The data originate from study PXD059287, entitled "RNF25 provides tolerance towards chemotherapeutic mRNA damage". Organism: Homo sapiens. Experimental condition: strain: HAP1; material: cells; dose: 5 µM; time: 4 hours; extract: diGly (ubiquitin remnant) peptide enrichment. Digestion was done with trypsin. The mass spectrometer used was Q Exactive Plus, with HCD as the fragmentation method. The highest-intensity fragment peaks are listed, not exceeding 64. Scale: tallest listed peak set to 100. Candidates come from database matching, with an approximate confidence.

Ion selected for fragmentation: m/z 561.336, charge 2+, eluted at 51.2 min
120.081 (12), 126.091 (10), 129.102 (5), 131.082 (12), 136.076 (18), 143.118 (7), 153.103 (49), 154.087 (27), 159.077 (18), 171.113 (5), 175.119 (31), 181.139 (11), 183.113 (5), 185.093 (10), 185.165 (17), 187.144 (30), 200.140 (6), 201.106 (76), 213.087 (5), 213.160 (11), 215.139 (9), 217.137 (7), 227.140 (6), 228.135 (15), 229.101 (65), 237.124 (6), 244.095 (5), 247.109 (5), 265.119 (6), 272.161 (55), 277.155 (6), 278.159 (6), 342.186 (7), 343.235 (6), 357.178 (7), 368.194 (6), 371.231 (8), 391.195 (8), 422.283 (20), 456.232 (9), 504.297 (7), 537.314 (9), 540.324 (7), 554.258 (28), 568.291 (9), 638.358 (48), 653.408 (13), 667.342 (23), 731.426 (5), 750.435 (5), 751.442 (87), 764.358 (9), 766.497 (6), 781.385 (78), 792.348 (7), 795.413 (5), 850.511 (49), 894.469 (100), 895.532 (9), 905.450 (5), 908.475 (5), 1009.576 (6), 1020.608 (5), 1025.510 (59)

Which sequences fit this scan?
TGLVLTDIQR[Label:13C(6)]
Confidence in the match: 99%
Not ruled out: nothing close

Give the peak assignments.
181.139: y1
422.283: y3
537.314: y4
638.358: y5
751.442: y6
850.511: y7
1020.608: y9
159.077: b2
272.161: b3
371.231: b4
131.082: a2
343.235: a4
357.178: int DIQ

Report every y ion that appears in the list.
y1, y3, y4, y5, y6, y7 and y9.